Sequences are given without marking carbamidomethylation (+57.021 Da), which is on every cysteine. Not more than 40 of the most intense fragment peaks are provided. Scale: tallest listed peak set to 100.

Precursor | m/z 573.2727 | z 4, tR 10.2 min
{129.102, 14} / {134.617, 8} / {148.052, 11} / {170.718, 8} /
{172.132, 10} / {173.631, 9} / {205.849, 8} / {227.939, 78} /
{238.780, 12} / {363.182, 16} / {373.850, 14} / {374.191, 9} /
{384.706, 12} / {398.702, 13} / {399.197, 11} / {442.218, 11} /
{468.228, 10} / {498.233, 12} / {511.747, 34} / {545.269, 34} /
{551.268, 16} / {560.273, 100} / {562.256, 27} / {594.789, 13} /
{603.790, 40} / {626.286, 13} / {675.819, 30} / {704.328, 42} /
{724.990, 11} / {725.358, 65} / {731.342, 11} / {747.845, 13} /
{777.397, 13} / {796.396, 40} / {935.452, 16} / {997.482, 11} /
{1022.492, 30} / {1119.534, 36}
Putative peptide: VQRPEDASGGSSPSGTSKSDANR
Posterior probability: 0.99
PTMs: none
Matched intensity: 71%
Backbone bonds with an ion: 11 of 22
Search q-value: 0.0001
Precursor neutral mass: 2289.062 Da
Residues whose order the peaks leave open: V1-D6, G15-T16, S17-K18, S19-R23
Fragment matches: 363.182 is b6++ | 373.850 is y11+++ | 398.702 is b7++ | 442.218 is b8++ | 468.228 is y9++ | 498.233 is int(RPED) | 511.747 is y10++ | 551.268 is y11-H2O++ | 560.273 is y11++ | 562.256 is y5 | 594.789 is y12-H2O++ | 603.790 is y12++ | 626.286 is b13-NH3++ | 675.819 is y14++ | 704.328 is y15++ | 725.358 is b6 | 747.845 is y16++ | 777.397 is y7 | 796.396 is b7 | 935.452 is y9 | 997.482 is b10 | 1022.492 is y10 | 1119.534 is y11

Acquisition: The study covers Mus musculus and Heterocephalus glaber. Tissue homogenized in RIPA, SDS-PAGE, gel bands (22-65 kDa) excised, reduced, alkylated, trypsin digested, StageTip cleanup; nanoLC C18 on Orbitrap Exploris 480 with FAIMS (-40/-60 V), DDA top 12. The protease used was trypsin. Mass spectrometer Orbitrap Exploris 480, fragmentation HCD.